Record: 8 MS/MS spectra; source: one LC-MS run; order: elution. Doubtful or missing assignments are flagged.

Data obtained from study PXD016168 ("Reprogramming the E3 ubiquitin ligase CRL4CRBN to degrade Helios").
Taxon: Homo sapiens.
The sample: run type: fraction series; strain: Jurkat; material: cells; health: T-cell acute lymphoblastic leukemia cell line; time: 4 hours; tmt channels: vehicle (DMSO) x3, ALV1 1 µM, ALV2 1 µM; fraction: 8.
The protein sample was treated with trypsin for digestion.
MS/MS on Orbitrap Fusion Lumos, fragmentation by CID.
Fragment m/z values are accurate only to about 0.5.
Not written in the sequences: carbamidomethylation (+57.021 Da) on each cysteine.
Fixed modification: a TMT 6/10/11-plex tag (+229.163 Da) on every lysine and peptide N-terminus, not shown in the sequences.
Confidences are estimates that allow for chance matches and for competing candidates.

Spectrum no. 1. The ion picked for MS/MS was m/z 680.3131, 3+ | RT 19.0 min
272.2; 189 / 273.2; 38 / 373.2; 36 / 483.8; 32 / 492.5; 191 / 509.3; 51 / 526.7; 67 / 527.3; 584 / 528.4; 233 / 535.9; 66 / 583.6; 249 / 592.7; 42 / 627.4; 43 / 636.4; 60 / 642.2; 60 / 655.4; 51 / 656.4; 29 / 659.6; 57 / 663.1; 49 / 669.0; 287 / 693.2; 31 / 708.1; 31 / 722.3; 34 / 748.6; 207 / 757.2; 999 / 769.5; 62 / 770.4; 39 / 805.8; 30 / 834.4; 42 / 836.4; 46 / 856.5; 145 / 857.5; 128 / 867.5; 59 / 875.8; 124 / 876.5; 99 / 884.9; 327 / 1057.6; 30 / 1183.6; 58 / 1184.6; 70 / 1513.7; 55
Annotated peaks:
* 272.2 = y2
* 373.2 = y3
* 527.3 = y5
* 655.4 = y6
* 769.5 = y7
* 856.5 = y8
* 659.6 = y12++
* 722.3 = b4
* 836.4 = b5
* 492.5 = b6++
* 1183.6 = b8
* 757.2 = b11++
* 884.9 = b14++
* 509.3 = y5-H2O
* 583.6 = b8-H2O++
* 875.8 = b14-H2O++ or b14-NH3++
* 528.4 = y5 M+1
* 770.4 = y7 M+1
Call: NS[Phospho]PNNM[Oxidation]SLSNQPGTPR
Certainty: 0.95
Intensity explained: 69% | Bond coverage: 9 of 15 | Protein's organism: Homo sapiens

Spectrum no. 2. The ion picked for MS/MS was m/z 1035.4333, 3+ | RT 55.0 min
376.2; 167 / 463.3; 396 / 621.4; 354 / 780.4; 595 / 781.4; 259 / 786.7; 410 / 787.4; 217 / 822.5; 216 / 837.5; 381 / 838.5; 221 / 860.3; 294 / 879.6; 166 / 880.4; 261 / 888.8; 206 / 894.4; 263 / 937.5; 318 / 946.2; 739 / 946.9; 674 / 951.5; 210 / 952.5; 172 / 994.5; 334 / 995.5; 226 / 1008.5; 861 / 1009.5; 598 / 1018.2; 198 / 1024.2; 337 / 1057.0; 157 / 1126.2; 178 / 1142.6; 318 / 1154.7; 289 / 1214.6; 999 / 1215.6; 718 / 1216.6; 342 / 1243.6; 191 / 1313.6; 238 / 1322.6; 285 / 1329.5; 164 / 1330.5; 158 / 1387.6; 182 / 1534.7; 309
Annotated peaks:
* 376.2 = y4
* 463.3 = y5
* 780.4 = y8
* 837.5 = y9
* 894.4 = y10
* 951.5 = y11
* 1008.5 = y12
* 786.7 = y18++
* 860.3 = y19++
* 888.8 = y20++
* 946.2 = y21++
* 621.4 = b5
* 822.5 = b8
* 994.5 = b10
* 1214.6 = b12
* 1329.5 = b13
* 879.6 = b9 or y20-H2O++
* 781.4 = y8 M+1
* 838.5 = y9 M+1
* 995.5 = b10 M+1
* 1009.5 = y12 M+1
* 1215.6 = b12 M+1
* 1330.5 = b13 M+1
Call: GGGGYGGSGDGYN[Deamidated]GFGNDGGYGGGGPGYSGGSR
Certainty: 0.70
Other contenders: GGGGYGGSGDGYNGFGN[Deamidated]DGGYGGGGPGYSGGSR (confidence 0.15)
The fragments leave the site open.
Protein's organism: Homo sapiens

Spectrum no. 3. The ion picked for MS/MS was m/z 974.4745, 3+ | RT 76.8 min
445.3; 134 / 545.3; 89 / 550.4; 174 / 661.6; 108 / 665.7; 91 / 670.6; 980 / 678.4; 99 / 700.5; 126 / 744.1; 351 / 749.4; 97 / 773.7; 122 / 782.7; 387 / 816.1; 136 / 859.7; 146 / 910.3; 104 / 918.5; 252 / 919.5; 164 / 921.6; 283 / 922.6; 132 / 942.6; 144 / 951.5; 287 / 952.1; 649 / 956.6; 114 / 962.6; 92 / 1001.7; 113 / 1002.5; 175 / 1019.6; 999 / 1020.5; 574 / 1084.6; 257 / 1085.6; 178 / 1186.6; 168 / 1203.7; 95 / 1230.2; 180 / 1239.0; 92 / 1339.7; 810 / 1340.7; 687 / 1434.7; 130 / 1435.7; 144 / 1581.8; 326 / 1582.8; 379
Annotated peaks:
* 550.4 = y3
* 678.4 = y4
* 921.6 = y6
* 1084.6 = y7
* 1339.7 = y10
* 670.6 = y10++
* 744.1 = y11++
* 816.1 = y13++
* 859.7 = y14++
* 951.5 = y16++
* 1239.0 = y22++
* 445.3 = b2
* 700.5 = b5
* 918.5 = b7
* 1019.6 = b8
* 1203.7 = b10
* 1434.7 = b13
* 1581.8 = b14
* 942.6 = y16-H2O++
* 782.7 = b14-H2O++
* 919.5 = b7 M+1
* 922.6 = y6 M+1
* 1020.5 = b8 M+1
* 1085.6 = y7 M+1
* 1340.7 = y10 M+1
* 1435.7 = b13 M+1
* 1582.8 = b14 M+1
Call: QSPGTSMTPSSGSFPSAYDQQSSK isolated at M+1
Certainty: 0.98
Intensity explained: 80% | Bond coverage: 12 of 23 | Protein's organism: Homo sapiens

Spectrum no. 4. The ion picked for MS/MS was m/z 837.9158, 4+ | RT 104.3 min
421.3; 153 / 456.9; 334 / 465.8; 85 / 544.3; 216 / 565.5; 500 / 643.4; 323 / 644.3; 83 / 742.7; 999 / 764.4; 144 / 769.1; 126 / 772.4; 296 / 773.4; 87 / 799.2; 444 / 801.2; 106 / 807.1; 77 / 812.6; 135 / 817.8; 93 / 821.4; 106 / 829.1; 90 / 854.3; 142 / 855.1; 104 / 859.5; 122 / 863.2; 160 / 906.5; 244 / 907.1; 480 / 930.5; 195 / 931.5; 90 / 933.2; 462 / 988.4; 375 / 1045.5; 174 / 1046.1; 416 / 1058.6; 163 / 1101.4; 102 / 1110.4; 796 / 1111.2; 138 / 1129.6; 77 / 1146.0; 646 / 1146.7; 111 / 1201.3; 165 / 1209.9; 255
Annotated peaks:
* 742.7 = y13++
* 799.2 = y14++
* 863.2 = y15++
* 906.5 = y16++
* 988.4 = y17++
* 1045.5 = y18++
* 1110.4 = y19++
* 1146.0 = y20++
* 764.4 = y20+++
* 1209.9 = y21++
* 807.1 = y21+++
* 544.3 = b3
* 643.4 = b4
* 772.4 = b5
* 859.5 = b6
* 930.5 = b7
* 1058.6 = b8
* 1129.6 = b9
* 565.5 = b9++
* 769.1 = b12++
* 812.6 = b13++
* 933.2 = b15++
* 465.8 = b7++ or y8-H2O++
* 644.3 = b4 M+1
* 773.4 = b5 M+1
* 931.5 = b7 M+1
Call: DQAVESAQAEDYSQLPGEDHILEHLPAR isolated at M+1
Certainty: 0.90
Intensity explained: 74% | Bond coverage: 13 of 27 | Protein's organism: Homo sapiens

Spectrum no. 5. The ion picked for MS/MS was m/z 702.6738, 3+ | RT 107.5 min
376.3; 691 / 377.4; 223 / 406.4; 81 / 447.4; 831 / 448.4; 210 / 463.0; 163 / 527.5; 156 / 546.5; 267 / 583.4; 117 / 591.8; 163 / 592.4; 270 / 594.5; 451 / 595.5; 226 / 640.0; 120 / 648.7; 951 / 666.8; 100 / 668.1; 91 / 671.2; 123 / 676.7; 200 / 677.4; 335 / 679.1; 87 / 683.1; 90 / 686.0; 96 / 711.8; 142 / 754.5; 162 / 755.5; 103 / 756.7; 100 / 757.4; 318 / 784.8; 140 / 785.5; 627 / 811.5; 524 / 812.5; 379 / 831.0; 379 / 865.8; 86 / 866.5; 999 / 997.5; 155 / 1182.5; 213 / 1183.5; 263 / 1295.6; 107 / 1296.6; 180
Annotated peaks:
* 376.3 = y1
* 447.4 = y2
* 594.5 = y3
* 754.5 = y4
* 811.5 = y5
* 406.4 = y5++
* 463.0 = y6++
* 1182.5 = b8
* 591.8 = b8++
* 1295.6 = b9
* 648.7 = b9++
* 676.7 = b10++
* 865.8 = b13++
* 668.1 = b10-H2O++
* 527.5 = y7++ or b7++
* 377.4 = y1 M+1
* 448.4 = y2 M+1
* 595.5 = y3 M+1
* 755.5 = y4 M+1
Call: ASFENN[Deamidated]CEIGCFAK
Certainty: 0.45
Other contenders: ASFEN[Deamidated]NCEIGCFAK (confidence 0.45)
The fragments leave the site open.
Protein's organism: Homo sapiens

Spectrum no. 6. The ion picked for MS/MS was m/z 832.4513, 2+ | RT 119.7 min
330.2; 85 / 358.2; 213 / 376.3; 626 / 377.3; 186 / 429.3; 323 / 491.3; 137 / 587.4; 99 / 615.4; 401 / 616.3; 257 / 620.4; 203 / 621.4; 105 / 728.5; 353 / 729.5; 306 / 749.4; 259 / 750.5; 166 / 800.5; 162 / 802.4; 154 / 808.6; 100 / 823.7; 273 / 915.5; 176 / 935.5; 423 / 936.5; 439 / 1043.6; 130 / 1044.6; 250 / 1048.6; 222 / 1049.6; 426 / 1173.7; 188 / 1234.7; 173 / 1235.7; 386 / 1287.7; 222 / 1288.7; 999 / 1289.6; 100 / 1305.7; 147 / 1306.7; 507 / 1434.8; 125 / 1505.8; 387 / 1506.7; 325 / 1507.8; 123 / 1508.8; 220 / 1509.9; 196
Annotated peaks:
* 376.3 = y1
* 491.3 = y2
* 620.4 = y3
* 749.4 = y4
* 935.5 = y5
* 1048.6 = y6
* 1234.7 = y7
* 1305.7 = y8
* 358.2 = b1
* 429.3 = b2
* 615.4 = b3
* 728.5 = b4
* 1043.6 = b6
* 1288.7 = y8-NH3
* 330.2 = a1
* 587.4 = a3
* 1287.7 = b8 or y8-H2O
* 823.7 = precursor-NH3++
* 377.3 = y1 M+1
* 621.4 = y3 M+1
* 1289.6 = y8-NH3 M+1
Call: QAWLWEEDK isolated at M+1
Certainty: 0.99
Intensity explained: 54% | Bond coverage: 8 of 8 | Protein's organism: Homo sapiens

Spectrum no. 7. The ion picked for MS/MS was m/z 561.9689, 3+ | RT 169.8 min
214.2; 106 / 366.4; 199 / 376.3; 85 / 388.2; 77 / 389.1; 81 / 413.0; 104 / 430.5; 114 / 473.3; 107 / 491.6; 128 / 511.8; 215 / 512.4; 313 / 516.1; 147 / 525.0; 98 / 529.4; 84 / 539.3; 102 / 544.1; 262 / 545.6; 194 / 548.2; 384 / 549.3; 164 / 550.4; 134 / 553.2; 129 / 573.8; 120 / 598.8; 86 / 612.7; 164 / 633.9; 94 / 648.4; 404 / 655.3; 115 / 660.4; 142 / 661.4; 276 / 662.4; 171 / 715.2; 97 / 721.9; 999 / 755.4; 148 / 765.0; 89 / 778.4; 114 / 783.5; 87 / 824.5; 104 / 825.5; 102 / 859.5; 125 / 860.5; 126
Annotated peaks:
* 388.2 = y3
* 548.2 = y4
* 661.4 = y5
* 824.5 = y6
* 413.0 = y6++
* 512.4 = y8++
* 529.4 = b3
* 660.4 = b4
* 859.5 = b6
* 430.5 = b6++
* 511.8 = b7++
* 648.4 = b9++
* 549.3 = y4 M+1
Call: LSVMAQYLCNVR isolated at M+1
Certainty: 0.99
Intensity explained: 37% | Bond coverage: 6 of 11 | Protein's organism: Homo sapiens

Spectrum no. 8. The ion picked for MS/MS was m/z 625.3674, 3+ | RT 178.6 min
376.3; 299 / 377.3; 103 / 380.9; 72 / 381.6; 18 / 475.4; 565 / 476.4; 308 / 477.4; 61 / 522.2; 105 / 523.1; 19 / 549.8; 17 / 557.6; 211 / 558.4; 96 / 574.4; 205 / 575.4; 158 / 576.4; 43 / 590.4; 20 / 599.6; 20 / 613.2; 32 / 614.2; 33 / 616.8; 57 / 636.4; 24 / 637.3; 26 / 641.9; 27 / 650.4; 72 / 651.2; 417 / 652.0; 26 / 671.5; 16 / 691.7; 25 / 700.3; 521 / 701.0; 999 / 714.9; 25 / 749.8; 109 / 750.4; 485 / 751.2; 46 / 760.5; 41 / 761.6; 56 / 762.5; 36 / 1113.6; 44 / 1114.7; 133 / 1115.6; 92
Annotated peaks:
* 376.3 = y1
* 475.4 = y2
* 574.4 = y3
* 760.5 = y4
* 380.9 = y4++
* 522.2 = b8++
* 1113.6 = b9
* 557.6 = b9++
* 650.4 = b10++
* 700.3 = b11++
* 749.8 = b12++
* 377.3 = y1 M+1
Call: DILVEADGAWVVK isolated at M+1
Certainty: 0.85
Intensity explained: 41% | Bond coverage: 5 of 12 | Protein's organism: Homo sapiens